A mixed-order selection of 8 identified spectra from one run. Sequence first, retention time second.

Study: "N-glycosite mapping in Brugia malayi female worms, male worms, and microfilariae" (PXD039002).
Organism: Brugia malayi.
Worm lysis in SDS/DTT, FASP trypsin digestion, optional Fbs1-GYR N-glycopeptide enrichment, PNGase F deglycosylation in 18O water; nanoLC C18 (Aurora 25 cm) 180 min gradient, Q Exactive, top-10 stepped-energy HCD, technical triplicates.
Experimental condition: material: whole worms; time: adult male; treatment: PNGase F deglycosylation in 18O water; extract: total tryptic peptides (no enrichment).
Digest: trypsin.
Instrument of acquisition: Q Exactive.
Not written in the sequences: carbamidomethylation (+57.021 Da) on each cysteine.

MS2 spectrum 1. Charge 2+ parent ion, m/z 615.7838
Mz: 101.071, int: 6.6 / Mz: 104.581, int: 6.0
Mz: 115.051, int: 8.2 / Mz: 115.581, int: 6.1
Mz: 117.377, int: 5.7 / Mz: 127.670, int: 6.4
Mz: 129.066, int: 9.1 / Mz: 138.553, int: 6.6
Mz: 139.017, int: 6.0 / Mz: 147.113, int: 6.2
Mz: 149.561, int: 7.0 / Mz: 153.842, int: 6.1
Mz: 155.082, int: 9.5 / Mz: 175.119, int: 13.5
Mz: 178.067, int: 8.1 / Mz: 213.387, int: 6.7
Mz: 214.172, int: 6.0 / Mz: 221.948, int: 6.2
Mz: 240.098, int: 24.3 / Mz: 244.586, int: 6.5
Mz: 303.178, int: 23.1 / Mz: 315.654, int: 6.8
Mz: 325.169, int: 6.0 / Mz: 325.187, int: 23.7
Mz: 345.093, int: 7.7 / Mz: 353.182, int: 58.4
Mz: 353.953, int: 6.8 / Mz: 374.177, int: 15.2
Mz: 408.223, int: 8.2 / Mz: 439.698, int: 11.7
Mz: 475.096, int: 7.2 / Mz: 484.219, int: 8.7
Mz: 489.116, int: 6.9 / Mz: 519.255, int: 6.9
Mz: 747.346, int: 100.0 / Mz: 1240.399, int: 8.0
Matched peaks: 101.071 -> imm Q, 175.119 -> y1+, 240.098 -> b2+, 303.178 -> y2+, 325.187 -> a3+, 353.182 -> b3+, 374.177 -> y6++, 439.698 -> y7++, 484.219 -> b4+, 519.255 -> y4+, 747.346 -> y6+
Plausible peptides:
1) (-17.03)-QQIMPMTDQR, probability 99%
Retention time: 92.3 min

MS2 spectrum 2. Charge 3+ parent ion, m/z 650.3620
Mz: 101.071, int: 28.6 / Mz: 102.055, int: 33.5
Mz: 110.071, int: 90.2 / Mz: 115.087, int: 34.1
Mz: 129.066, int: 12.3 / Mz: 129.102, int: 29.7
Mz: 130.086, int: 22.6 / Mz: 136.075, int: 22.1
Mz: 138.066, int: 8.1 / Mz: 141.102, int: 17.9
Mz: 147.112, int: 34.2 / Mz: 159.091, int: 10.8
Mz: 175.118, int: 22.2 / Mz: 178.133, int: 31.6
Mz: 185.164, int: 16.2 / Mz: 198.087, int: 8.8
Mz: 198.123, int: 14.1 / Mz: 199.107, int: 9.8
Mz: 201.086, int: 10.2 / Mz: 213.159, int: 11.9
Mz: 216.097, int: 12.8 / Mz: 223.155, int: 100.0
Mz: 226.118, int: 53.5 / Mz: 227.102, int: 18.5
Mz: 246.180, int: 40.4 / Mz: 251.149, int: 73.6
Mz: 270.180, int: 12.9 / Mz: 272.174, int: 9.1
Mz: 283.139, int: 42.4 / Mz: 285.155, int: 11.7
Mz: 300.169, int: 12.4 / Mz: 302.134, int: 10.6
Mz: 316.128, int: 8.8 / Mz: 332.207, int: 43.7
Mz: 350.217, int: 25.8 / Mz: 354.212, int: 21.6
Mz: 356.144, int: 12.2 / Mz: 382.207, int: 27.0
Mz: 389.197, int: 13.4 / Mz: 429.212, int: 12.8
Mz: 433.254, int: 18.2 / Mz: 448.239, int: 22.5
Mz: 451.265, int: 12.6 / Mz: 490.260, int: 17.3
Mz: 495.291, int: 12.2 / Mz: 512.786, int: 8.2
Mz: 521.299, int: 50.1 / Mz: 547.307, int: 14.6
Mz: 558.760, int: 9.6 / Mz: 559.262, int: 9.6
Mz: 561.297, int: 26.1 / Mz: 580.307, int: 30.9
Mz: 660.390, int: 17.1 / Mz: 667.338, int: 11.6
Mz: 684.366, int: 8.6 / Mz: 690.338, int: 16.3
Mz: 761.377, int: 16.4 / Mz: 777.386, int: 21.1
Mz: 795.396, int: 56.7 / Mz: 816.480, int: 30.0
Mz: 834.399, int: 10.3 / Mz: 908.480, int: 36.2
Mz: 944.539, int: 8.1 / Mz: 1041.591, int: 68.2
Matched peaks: 101.071 -> imm Q, 102.055 -> imm E, 110.071 -> imm H, 129.102 -> y1-H2O+, 130.086 -> y1-NH3+, 147.112 -> y1+, 185.164 -> internal IV-CO, 198.087 -> internal SQ-H2O, 198.123 -> internal PQ-CO, 213.159 -> internal IV, 216.097 -> internal SQ, 223.155 -> a2+, 226.118 -> internal PQ, 246.180 -> y2+, 251.149 -> b2+, 270.180 -> internal GVL, 283.139 -> internal PQG, 285.155 -> internal QGV, 302.134 -> internal VSD, 332.207 -> b3-H2O+, 350.217 -> b3+, 382.207 -> internal PQGV, 389.197 -> b7-H2O++, 433.254 -> b4-H2O+, 448.239 -> y4+, 451.265 -> b4+, 495.291 -> internal PQGVL, 512.786 -> y10-NH3++, 521.299 -> y10++, 547.307 -> y5+, 580.307 -> b5+, 660.390 -> y6+, 667.338 -> b6+, 777.386 -> b7-H2O+, 795.396 -> b7+, 816.480 -> y8+, 908.480 -> b8+, 944.539 -> y9+, 1041.591 -> y10+
Plausible peptides:
1) HIVTESQLPQGVLVSDVK, probability 99%
Retention time: 145.3 min

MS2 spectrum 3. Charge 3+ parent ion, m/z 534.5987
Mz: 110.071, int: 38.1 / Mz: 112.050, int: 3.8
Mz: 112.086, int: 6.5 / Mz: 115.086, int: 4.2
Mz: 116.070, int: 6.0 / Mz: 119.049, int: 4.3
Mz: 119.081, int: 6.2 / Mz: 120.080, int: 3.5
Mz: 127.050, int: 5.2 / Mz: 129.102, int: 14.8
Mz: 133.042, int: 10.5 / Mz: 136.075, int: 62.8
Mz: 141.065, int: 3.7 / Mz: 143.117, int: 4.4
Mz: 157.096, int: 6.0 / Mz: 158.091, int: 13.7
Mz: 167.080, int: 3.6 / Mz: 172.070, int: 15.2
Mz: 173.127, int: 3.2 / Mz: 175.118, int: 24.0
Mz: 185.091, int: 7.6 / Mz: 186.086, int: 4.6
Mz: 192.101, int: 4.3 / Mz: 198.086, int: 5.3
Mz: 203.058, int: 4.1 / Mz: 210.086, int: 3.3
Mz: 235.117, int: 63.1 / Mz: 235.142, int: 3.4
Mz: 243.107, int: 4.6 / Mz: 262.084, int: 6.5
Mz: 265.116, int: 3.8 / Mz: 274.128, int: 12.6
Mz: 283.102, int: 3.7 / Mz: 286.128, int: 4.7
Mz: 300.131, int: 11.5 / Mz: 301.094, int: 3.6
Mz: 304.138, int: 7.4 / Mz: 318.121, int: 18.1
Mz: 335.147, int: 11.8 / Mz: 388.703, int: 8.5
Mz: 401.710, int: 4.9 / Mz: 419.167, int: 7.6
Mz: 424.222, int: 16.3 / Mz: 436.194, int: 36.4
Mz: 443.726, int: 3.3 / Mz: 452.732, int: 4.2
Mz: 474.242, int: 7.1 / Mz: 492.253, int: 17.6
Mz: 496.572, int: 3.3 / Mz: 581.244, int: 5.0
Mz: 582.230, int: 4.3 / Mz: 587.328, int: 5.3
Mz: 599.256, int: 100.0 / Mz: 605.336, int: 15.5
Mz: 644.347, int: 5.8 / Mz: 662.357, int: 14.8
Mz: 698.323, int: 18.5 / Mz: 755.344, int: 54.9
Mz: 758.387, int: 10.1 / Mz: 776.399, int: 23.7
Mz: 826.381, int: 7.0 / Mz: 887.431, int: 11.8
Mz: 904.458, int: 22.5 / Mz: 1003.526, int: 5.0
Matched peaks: 110.071 -> imm H, 112.086 -> imm R-NH3, 129.102 -> internal GV-CO, 133.042 -> imm C(cam), 136.075 -> imm Y, 157.096 -> internal GV, 158.091 -> y1-NH3+, 167.080 -> internal PS-H2O, 172.070 -> internal GN, 175.118 -> y1+, 185.091 -> internal PS, 186.086 -> internal NA, 210.086 -> y3-NH3++, 235.117 -> b2+, 243.107 -> internal GNA, 262.084 -> internal TC, 265.116 -> internal YT, 300.131 -> y4++, 304.138 -> b3-H2O+, 318.121 -> y2-NH3+, 335.147 -> y2+, 388.703 -> b8++, 419.167 -> y3-NH3+, 424.222 -> b9++, 436.194 -> y3+, 443.726 -> b10-H2O++, 452.732 -> b10++, 474.242 -> b5-H2O+, 492.253 -> b5+, 581.244 -> y4-H2O+, 582.230 -> y4-NH3+, 587.328 -> b6-H2O+, 599.256 -> y4+, 605.336 -> b6+, 644.347 -> b7-H2O+, 662.357 -> b7+, 698.323 -> y5+, 755.344 -> y6+, 758.387 -> b8-H2O+, 776.399 -> b8+, 826.381 -> y7+, 887.431 -> b10-NH3+, 904.458 -> b10+, 1003.526 -> b11+
Plausible peptides:
1) HPSIGLGNAGVYTCR, probability 99%
Retention time: 140.3 min

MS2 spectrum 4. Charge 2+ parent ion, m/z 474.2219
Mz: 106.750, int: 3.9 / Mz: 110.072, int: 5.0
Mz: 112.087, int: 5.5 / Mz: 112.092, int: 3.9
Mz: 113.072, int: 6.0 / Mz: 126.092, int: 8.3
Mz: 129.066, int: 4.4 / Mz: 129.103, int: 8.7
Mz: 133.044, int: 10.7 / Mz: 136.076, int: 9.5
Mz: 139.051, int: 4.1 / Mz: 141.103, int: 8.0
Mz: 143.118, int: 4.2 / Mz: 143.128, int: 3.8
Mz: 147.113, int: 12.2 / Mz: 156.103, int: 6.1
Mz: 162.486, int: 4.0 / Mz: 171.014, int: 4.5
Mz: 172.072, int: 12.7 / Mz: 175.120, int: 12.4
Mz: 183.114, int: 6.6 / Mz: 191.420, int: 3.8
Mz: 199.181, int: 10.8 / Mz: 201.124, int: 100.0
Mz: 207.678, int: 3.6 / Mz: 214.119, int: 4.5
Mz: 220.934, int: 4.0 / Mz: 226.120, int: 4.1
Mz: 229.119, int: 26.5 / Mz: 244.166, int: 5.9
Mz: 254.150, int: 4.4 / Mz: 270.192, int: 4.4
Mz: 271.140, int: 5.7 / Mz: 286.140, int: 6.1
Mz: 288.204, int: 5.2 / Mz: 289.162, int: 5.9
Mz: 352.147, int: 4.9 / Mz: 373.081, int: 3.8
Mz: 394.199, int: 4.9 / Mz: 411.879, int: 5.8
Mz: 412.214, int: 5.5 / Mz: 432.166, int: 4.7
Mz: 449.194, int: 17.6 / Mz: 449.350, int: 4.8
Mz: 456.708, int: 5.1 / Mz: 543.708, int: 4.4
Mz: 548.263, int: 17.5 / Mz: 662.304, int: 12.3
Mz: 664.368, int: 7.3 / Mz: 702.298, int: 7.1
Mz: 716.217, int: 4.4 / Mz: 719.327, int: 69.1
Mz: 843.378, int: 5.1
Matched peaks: 112.087 -> imm R-NH3, 133.044 -> imm C(cam), 172.072 -> internal GN, 175.120 -> y1+, 201.124 -> a2+, 214.119 -> internal NV, 229.119 -> b2+, 271.140 -> internal GNV, 286.140 -> b3+, 289.162 -> y2+, 432.166 -> y3-NH3+, 449.194 -> y3+, 548.263 -> y4+, 662.304 -> y5+, 702.298 -> y6-NH3+, 719.327 -> y6+
Plausible peptides:
1) DLGNVCNR, probability 99%
Retention time: 95.9 min

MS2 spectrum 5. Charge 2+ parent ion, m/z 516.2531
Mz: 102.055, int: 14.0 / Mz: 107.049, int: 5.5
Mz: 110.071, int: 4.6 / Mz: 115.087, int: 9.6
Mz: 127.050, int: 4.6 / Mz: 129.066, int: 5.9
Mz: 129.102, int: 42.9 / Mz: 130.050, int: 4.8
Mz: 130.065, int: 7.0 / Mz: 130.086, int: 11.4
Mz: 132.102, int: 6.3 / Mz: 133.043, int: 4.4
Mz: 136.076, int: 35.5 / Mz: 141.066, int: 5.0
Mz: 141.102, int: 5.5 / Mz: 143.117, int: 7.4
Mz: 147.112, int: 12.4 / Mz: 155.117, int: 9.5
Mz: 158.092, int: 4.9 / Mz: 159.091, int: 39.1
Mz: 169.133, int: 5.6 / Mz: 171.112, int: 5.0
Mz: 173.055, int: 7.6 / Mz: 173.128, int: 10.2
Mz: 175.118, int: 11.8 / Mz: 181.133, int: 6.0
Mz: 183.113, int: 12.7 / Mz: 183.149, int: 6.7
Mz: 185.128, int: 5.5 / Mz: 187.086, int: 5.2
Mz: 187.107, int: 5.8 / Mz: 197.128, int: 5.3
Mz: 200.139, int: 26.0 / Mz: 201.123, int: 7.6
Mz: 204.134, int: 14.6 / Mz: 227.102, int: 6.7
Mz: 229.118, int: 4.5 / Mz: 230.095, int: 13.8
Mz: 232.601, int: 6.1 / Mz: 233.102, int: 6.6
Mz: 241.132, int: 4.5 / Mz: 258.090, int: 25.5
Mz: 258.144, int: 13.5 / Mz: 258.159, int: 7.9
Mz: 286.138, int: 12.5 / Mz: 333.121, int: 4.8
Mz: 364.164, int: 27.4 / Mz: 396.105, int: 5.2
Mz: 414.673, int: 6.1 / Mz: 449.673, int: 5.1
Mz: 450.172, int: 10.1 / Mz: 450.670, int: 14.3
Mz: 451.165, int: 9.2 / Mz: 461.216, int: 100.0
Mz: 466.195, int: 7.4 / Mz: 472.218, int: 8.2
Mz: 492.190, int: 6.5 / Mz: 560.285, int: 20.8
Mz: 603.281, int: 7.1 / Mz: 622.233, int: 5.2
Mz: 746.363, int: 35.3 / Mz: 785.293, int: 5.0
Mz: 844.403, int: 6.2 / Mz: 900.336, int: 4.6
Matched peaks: 129.102 -> y1-H2O+, 130.086 -> y1-NH3+, 133.043 -> imm C(cam), 143.117 -> internal GI-CO, 147.112 -> y1+, 159.091 -> imm W, 169.133 -> internal VP-CO, 171.112 -> internal GI, 173.055 -> b2+, 187.107 -> y2-NH3+, 197.128 -> internal VP, 204.134 -> y2+, 230.095 -> internal PC-CO, 258.090 -> internal PC, 258.144 -> a3+, 286.138 -> b3+, 364.164 -> y3+, 461.216 -> y4+, 472.218 -> b4+, 560.285 -> y5+, 746.363 -> y6+
Plausible peptides:
1) DGIWVPCGK, probability 99%
Retention time: 122.7 min

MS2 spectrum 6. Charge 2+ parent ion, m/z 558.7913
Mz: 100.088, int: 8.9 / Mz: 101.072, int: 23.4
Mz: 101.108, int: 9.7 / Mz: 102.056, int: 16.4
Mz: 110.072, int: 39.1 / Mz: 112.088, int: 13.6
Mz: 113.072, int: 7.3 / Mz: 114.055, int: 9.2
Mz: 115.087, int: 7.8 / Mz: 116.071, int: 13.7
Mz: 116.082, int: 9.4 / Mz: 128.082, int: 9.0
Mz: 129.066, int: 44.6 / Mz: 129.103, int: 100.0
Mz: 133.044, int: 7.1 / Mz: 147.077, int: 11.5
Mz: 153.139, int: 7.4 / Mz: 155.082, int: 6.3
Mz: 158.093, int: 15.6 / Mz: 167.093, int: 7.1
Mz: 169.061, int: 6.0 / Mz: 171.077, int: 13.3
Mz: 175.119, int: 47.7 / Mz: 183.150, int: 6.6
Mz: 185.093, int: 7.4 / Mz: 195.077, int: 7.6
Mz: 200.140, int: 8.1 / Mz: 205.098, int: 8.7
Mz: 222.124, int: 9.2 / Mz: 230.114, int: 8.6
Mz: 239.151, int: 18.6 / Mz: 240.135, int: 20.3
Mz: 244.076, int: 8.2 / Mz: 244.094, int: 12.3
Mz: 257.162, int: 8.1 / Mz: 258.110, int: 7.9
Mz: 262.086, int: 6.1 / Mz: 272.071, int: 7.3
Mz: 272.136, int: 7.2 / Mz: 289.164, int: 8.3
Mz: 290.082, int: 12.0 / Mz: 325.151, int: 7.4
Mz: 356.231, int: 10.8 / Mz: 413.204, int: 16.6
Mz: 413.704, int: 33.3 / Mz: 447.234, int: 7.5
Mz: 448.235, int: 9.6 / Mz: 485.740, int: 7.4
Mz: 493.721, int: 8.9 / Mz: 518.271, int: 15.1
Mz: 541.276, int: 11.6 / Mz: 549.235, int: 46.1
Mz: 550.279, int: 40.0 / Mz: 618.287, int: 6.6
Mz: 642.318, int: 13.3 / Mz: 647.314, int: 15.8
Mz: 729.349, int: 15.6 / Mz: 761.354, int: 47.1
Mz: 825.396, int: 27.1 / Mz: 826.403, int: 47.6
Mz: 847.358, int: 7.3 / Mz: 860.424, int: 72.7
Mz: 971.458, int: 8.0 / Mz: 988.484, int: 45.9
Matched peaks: 101.072 -> imm Q, 101.108 -> a1+, 102.056 -> imm E, 112.088 -> imm R-NH3, 158.093 -> y1-NH3+, 175.119 -> y1+, 239.151 -> b2-H2O+, 240.135 -> b2-NH3+, 257.162 -> b2+, 272.136 -> y2-NH3+, 289.164 -> y2+, 356.231 -> b3+, 485.740 -> y8-H2O++, 518.271 -> y4+, 550.279 -> parent-NH3++, 647.314 -> y5+, 761.354 -> y6+, 860.424 -> y7+, 971.458 -> y8-NH3+, 988.484 -> y8+
Plausible peptides:
1) KQVNETQNR, probability 99%
Retention time: 7.7 min

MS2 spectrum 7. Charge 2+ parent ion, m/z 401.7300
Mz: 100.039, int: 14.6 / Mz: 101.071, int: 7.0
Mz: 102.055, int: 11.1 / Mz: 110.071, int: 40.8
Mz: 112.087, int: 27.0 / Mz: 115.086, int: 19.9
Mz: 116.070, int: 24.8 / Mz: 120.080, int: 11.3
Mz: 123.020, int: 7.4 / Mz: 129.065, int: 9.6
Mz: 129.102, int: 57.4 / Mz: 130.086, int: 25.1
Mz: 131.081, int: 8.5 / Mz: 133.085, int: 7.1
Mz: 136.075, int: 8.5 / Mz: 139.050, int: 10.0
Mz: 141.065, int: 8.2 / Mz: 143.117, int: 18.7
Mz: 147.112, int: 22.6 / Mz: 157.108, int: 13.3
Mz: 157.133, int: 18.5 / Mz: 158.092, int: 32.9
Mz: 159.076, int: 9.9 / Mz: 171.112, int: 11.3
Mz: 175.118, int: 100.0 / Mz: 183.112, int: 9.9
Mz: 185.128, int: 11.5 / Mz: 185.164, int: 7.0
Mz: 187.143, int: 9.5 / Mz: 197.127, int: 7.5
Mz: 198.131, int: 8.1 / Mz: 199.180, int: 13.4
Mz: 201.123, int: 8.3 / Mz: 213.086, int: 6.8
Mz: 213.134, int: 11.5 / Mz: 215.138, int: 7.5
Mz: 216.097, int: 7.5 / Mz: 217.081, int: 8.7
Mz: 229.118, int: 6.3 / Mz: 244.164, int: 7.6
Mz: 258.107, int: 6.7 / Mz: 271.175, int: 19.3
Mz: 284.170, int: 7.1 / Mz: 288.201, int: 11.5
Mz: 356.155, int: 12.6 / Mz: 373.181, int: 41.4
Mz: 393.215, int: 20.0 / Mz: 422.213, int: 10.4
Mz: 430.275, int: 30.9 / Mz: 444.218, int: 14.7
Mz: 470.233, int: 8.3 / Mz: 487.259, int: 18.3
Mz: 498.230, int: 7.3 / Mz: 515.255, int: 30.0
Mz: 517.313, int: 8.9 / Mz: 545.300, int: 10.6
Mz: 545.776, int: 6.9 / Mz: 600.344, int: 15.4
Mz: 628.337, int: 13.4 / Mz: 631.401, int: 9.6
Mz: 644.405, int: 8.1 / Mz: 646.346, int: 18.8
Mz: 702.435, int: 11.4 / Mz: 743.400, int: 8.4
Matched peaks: 112.087 -> imm R-NH3, 157.108 -> y1-H2O+, 158.092 -> y1-NH3+, 175.118 -> y1+, 258.107 -> internal DAA, 271.175 -> y2-NH3+, 288.201 -> y2+, 356.155 -> b3-NH3+, 373.181 -> b3+, 393.215 -> parent-NH3++, 430.275 -> y4+, 444.218 -> b4+, 487.259 -> a5+, 498.230 -> b5-NH3+, 515.255 -> b5+, 545.300 -> y5+, 600.344 -> a6+, 628.337 -> b6+, 646.346 -> y6+
Plausible peptides:
1) RTDAAIR, probability 99%
Retention time: 124.6 min

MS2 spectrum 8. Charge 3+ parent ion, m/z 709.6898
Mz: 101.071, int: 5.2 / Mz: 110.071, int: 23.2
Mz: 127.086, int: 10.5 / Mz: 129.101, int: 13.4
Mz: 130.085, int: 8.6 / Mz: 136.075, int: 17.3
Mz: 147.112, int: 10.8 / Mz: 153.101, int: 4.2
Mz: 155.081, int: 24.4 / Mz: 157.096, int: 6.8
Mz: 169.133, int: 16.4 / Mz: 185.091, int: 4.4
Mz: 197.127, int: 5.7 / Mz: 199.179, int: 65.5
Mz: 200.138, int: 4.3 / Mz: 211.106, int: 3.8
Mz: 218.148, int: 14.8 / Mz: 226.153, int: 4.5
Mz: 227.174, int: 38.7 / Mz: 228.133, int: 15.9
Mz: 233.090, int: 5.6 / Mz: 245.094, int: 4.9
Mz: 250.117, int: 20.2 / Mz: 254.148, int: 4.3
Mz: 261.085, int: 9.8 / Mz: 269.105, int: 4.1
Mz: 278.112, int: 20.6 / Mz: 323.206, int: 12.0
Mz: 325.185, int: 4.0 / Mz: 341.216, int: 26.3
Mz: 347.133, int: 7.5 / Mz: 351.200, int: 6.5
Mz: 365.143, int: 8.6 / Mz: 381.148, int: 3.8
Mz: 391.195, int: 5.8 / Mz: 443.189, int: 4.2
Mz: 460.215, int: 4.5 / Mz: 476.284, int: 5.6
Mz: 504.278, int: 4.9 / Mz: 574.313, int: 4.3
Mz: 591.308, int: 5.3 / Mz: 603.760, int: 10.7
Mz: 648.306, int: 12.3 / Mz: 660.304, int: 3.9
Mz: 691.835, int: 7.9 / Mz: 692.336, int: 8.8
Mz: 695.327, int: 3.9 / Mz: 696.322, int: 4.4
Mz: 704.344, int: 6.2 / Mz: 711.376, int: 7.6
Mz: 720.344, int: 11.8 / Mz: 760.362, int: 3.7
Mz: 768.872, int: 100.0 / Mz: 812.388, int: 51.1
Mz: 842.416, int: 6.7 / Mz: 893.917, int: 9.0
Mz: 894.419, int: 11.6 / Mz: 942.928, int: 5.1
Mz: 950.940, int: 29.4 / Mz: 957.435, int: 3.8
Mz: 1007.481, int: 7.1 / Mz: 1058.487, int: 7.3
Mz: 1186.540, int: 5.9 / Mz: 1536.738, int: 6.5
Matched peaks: 101.071 -> imm Q, 110.071 -> imm H, 127.086 -> internal PG-CO, 129.101 -> y1-H2O+, 130.085 -> y1-NH3+, 136.075 -> imm Y, 147.112 -> y1+, 155.081 -> internal PG, 157.096 -> internal SP-CO, 169.133 -> internal PV-CO, 185.091 -> internal SP, 197.127 -> internal PV, 199.179 -> a2+, 200.138 -> y2-H2O+, 218.148 -> y2+, 227.174 -> b2+, 228.133 -> internal LN, 250.117 -> internal NY-CO, 254.148 -> internal GPV, 269.105 -> internal MH, 278.112 -> internal NY, 323.206 -> b3-H2O+, 325.185 -> internal PVQ, 341.216 -> b3+, 347.133 -> internal NYS-H2O, 351.200 -> internal PGPV, 365.143 -> internal NYS, 381.148 -> internal HNE, 391.195 -> internal LNY, 476.284 -> a4+, 504.278 -> b4+, 574.313 -> y5+, 591.308 -> b5+, 691.835 -> y12++, 692.336 -> y12++ isotope, 711.376 -> y6+, 720.344 -> y13++, 760.362 -> y14-NH3++, 768.872 -> y14++, 812.388 -> y15++, 842.416 -> y7+, 893.917 -> y16++, 894.419 -> y16++ isotope, 950.940 -> y17++, 957.435 -> y8+, 1007.481 -> y18++, 1058.487 -> y9+, 1186.540 -> y10+, 1536.738 -> y14+
Plausible peptides:
1) ILNYSPGPVQTDMHNEIAK, probability 99%
Retention time: 141.1 min